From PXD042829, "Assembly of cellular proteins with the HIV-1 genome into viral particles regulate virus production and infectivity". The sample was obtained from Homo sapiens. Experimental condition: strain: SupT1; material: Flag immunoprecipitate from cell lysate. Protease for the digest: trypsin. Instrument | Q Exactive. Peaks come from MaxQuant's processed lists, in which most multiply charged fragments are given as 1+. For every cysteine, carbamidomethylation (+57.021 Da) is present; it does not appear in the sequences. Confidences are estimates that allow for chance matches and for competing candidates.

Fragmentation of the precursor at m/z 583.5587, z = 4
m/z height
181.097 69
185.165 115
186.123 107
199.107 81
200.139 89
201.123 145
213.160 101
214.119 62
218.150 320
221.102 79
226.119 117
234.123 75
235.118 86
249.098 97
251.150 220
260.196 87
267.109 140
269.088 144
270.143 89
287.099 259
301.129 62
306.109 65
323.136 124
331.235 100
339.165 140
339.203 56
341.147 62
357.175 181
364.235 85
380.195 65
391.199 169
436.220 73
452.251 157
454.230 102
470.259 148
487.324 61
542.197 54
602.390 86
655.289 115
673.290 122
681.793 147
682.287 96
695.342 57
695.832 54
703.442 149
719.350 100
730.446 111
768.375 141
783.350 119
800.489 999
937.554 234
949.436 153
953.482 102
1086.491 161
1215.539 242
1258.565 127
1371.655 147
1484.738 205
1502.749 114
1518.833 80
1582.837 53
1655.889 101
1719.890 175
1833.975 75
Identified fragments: y2 +AK (218.150); y3 +I (331.235); y6 +ASL (602.390); y7 +T (703.442); y8 +P (800.489); y9 +H (937.554); y14 (1582.837); y15 +H (1719.890); b3 +DGN (287.099); y2-H2O (200.139); y2-NH3 (201.123); y14-CH4SO (1518.833); y15-CH4SO (1655.889); b3-H2O (269.088); internal PTAS (357.175); internal LLH (364.235); internal LHE (380.195); internal PTASL (470.259)
Best hit: DGNVLLHEM[Oxidation]QIQHPTASLIAK (highly likely, 90%)
Theoretical neutral mass: 2330.2053 Da
Intensity explained: 40%
Cleavages seen: 9 of 20
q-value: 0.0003
Taxon: Homo sapiens